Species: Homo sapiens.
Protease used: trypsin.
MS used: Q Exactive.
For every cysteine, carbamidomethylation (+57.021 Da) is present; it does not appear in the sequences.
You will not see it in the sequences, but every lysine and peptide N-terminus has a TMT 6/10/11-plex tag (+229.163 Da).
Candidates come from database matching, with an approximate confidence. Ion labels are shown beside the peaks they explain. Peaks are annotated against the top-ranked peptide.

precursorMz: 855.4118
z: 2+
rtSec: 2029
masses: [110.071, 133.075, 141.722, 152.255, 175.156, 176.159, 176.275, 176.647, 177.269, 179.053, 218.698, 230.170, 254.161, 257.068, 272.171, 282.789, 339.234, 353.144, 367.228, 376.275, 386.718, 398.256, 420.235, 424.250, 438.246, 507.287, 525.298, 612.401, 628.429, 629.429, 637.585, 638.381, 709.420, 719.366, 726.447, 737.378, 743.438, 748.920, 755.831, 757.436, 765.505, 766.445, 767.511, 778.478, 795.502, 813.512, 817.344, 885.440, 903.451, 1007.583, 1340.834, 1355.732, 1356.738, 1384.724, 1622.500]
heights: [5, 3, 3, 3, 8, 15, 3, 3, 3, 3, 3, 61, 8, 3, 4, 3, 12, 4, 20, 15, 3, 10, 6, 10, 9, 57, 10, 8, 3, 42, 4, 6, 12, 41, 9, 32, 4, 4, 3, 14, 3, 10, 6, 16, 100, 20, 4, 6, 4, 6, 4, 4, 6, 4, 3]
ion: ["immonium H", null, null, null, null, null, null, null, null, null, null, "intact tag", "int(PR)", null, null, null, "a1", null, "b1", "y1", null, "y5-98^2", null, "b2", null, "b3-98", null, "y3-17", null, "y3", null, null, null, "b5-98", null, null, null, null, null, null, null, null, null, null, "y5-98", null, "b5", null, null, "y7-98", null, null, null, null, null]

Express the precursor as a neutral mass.
1708.809 Da, the result of (m/z minus 1.00728) times 2.

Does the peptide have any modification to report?
Yep: phosphorylation on T3 and phosphorylation on S7.

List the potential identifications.
1) HGT(ph)PDPS(ph)PRK (99%)

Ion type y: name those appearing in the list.
y1 and y3.

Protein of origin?
BUD13 homolog (BUD13, Q9BRD0), residues 133 to 142.